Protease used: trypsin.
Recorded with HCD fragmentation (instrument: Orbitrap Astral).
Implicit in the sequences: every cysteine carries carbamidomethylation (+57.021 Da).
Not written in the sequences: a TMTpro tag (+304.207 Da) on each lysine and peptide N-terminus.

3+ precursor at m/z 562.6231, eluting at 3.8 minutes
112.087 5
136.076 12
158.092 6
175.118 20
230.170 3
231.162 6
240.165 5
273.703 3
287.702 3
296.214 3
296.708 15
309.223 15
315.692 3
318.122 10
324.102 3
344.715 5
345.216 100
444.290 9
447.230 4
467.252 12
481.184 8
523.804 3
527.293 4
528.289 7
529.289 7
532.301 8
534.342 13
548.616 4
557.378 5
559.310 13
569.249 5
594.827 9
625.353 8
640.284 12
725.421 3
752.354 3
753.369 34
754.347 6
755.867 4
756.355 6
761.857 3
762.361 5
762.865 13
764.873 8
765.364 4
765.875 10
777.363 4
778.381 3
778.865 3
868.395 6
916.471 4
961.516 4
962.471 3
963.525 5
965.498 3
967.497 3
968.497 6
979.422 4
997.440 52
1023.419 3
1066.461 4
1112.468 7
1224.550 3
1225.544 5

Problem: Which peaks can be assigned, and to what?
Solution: y1 = 175.12, y4 = 569.25, y5 = 640.28, y6 = 753.37, y7 = 868.40, y8 = 997.44, y9 = 1112.47, y10 = 1225.54, b1^2 = 231.16, b2^2 = 287.70, b3^2 = 345.22, b5^2 = 467.25, b7^2 = 559.31, b8^2 = 594.83, y1-NH3 = 158.09, y2-NH3 = 318.12, y3-NH3 = 481.18, y8-H2O = 979.42, b2-NH3 = 557.38, b5-NH3 = 916.47, internal-YC = 324.10, imm. R-NH3 = 112.09, imm. Y = 136.08

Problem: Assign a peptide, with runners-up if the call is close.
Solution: RLDEDLAAYCR (near certain)

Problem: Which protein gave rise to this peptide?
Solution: 2',3'-cyclic-nucleotide 3'-phosphodiesterase (CNP, P09543), residues 102 to 112.